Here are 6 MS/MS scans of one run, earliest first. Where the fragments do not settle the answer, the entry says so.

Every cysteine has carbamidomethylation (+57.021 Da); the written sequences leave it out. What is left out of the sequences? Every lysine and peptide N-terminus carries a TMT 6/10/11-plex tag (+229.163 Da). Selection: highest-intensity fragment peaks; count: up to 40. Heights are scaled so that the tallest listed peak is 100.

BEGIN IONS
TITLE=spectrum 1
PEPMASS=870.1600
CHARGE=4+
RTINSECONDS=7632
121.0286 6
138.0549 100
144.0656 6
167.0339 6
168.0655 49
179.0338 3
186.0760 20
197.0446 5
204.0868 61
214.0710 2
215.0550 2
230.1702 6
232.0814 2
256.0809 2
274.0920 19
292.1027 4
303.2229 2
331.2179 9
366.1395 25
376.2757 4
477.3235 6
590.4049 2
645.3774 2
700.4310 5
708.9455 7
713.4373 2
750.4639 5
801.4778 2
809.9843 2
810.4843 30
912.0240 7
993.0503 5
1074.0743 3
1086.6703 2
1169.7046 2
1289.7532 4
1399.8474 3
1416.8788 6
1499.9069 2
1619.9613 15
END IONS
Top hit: TPLTAN(HexNAc4Hex5Fuc1NeuAc1)ITK selected as M+1 0.90
Mods: an N-glycan of composition HexNAc4Hex5Fuc1NeuAc1 on N6; Theoretical neutral mass: 3475.6103 Da; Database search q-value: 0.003; Precursor neutral mass: 3476.611 Da (M+1 peak); Order not fixed by the main ion series: P2-A5
Explained peaks:
376.2757  y1
477.3235  y2
590.4049  y3
1086.6703  y8
331.2179  b1
713.4373  b5
303.2229  a1
138.0549  ox HexNAc fragment
144.0656  ox HexNAc fragment
168.0655  ox HexNAc-2H2O
186.0760  ox HexNAc-H2O
204.0868  ox HexNAc
274.0920  ox NeuAc-H2O
292.1027  ox NeuAc
366.1395  ox HexHexNAc
708.9455  Y0^2
810.4843  Y1^2
912.0240  Y2^2
993.0503  Y3^2
1074.0743  Y4^2
1416.8788  Y0
1619.9613  Y1
230.1702  cleaved tag

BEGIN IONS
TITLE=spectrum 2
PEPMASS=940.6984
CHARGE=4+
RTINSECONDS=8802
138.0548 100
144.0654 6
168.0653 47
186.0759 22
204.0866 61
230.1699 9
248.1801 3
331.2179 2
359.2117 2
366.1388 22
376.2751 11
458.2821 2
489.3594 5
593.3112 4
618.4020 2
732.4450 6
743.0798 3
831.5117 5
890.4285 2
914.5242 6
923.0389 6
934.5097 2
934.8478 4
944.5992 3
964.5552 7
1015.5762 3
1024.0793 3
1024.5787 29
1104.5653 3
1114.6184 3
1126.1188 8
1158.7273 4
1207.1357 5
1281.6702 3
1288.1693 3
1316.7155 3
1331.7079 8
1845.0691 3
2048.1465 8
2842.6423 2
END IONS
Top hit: EVNDTLLVNELK carrying about 1915 Da of N-glycan of unsettled composition 0.90
Precursor neutral mass: 3758.764 Da
Explained peaks:
376.2751  y1
489.3594  y2
618.4020  y3
732.4450  y4
831.5117  y5
944.5992  y6
1158.7273  y8
359.2117  b1
458.2821  b2
331.2179  a1
138.0548  ox HexNAc fragment
144.0654  ox HexNAc fragment
168.0653  ox HexNAc-2H2O
186.0759  ox HexNAc-H2O
204.0866  ox HexNAc
366.1388  ox HexHexNAc
923.0389  Y0^2
1024.5787  Y1^2
1126.1188  Y2^2
1207.1357  Y3^2
1288.1693  Y4^2
1845.0691  Y0
2048.1465  Y1
230.1699  cleaved tag

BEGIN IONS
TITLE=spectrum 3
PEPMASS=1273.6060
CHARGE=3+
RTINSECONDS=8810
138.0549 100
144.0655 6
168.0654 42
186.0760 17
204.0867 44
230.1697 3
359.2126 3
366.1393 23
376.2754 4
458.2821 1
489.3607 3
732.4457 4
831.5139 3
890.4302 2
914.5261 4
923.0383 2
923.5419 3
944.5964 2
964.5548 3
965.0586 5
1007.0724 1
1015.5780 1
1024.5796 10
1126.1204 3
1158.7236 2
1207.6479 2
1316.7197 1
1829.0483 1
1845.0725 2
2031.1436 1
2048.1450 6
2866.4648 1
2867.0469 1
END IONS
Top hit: EVNDTLLVNELK carrying about 1972 Da of N-glycan of unsettled composition, taking the precursor as the M+2 isotope peak 0.90
Precursor neutral mass: 3817.796 Da
Explained peaks:
376.2754  y1
489.3607  y2
732.4457  y4
831.5139  y5
944.5964  y6
1158.7236  y8
359.2126  b1
458.2821  b2
138.0549  ox HexNAc fragment
144.0655  ox HexNAc fragment
168.0654  ox HexNAc-2H2O
186.0760  ox HexNAc-H2O
204.0867  ox HexNAc
366.1393  ox HexHexNAc
923.0383  Y0^2
1024.5796  Y1^2
1126.1204  Y2^2
1845.0725  Y0
2048.1450  Y1
230.1697  cleaved tag
923.5419  Y0^2 iso1

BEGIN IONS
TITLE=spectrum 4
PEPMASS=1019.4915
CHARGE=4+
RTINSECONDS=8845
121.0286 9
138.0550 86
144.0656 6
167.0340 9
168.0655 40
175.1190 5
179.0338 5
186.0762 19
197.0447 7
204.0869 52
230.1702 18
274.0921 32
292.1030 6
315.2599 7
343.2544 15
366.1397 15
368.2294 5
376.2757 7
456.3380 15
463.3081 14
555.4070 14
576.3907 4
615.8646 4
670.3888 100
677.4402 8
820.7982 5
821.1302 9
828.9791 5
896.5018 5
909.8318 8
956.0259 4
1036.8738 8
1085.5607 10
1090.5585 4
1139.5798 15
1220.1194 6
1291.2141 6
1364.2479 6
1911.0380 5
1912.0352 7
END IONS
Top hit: unidentified
Precursor neutral mass: 4073.937 Da

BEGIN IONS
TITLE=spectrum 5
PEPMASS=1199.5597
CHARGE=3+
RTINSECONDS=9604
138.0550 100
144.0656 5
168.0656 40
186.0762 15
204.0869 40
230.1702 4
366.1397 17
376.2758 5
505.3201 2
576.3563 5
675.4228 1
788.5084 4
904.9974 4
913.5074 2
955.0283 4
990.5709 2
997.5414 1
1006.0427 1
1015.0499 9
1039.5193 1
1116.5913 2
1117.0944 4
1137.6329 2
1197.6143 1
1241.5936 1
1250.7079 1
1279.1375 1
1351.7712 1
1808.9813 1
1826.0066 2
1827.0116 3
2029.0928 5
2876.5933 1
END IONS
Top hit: NMTLFSDLVAEK with an N-glycan of about 1769 Da, composition not settled, taking the precursor as the M+2 isotope peak 0.90
Precursor neutral mass: 3595.657 Da
Explained peaks:
376.2758  y1
505.3201  y2
576.3563  y3
675.4228  y4
788.5084  y5
990.5709  y7
1137.6329  y8
1250.7079  y9
1351.7712  y10
138.0550  ox HexNAc fragment
144.0656  ox HexNAc fragment
168.0656  ox HexNAc-2H2O
186.0762  ox HexNAc-H2O
204.0869  ox HexNAc
366.1397  ox HexHexNAc
913.5074  Y0^2
1015.0499  Y1^2
1116.5913  Y2^2
1197.6143  Y3^2
1826.0066  Y0
2029.0928  Y1
230.1702  cleaved tag
1117.0944  Y2^2 iso1
1827.0116  Y0 iso1

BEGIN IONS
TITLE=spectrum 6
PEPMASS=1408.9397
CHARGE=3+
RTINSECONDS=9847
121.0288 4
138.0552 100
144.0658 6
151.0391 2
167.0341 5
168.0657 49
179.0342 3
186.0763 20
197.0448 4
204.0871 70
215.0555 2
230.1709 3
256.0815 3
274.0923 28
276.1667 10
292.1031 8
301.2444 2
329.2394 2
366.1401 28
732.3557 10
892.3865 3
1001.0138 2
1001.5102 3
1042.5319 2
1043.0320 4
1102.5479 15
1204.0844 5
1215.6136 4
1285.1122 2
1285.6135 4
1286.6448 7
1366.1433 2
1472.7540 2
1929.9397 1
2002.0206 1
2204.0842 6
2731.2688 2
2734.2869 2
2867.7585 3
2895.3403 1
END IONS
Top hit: VCQDCPLLAPLNDTR, glycosylated (about 2223 Da of glycan, composition uncertain), taking the precursor as the M+1 isotope peak 0.90
Precursor neutral mass: 4223.797 Da
Explained peaks:
276.1667  y2
329.2394  b1
732.3557  b4
892.3865  b5
1215.6136  b8
1286.6448  b9
301.2444  a1
138.0552  ox HexNAc fragment
144.0658  ox HexNAc fragment
168.0657  ox HexNAc-2H2O
186.0763  ox HexNAc-H2O
204.0871  ox HexNAc
366.1401  ox HexHexNAc
1001.0138  Y0^2
1102.5479  Y1^2
1204.0844  Y2^2
1285.1122  Y3^2
1366.1433  Y4^2
2204.0842  Y1
2731.2688  Y4
230.1709  cleaved tag
1001.5102  Y0^2 iso1
1285.6135  Y3^2 iso1

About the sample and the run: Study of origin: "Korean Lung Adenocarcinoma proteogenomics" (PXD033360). Source organism: Homo sapiens. The sample: material: lung tissue; clinical group: never-smoker lung adenocarcinoma without EGFR or ALK alteration; extract: tryptic peptides, high-pH reversed-phase fraction, global proteome; fraction: 3. The protease used was trypsin. The fragmentation method was HCD, and the measurements were made on Q Exactive.